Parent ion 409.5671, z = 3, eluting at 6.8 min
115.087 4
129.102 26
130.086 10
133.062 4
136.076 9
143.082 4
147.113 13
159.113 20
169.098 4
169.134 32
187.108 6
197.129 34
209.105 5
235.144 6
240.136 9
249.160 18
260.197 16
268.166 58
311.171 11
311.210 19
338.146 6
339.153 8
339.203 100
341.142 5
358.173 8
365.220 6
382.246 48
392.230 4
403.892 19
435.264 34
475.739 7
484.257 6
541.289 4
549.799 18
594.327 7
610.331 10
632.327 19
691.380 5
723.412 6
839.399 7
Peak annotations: 147.113 (y1), 260.197 (y2), 435.264 (y7^2+), 549.799 (y9^2+), 358.173 (b3), 484.257 (b8^2+), 129.102 (y1-18), 130.086 (y1-17), 541.289 (y9-17^2+), 475.739 (b8-17^2+), 403.892 (precursor-17^3+), 610.331 (internal-PNRIE), 723.412 (internal-PNRIEL)
Putative peptide: KNDPNRIELK - probable
PTMs: none
Error: +1.3 ppm
Matched intensity: 28%
Bonds covered: 4 of 9
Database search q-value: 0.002
Protein: Large ribosomal subunit protein bL33 (rpmG, A0A1M4YWA1)
Precursor neutral mass: 1225.679 Da

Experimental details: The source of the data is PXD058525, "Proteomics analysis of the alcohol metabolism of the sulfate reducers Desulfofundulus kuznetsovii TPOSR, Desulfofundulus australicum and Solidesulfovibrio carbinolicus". Experimental condition: organism: Desulfofundulus kuznetsovii; strain: TPOSR; material: cells; genotype: wild type; treatment: electron donor: lactate (control); dose: 20 mM; time: mid-exponential phase; setting: 55 °C. Protein cleavage by trypsin. The fragmentation method was HCD, and the measurements were made on Orbitrap Exploris 480.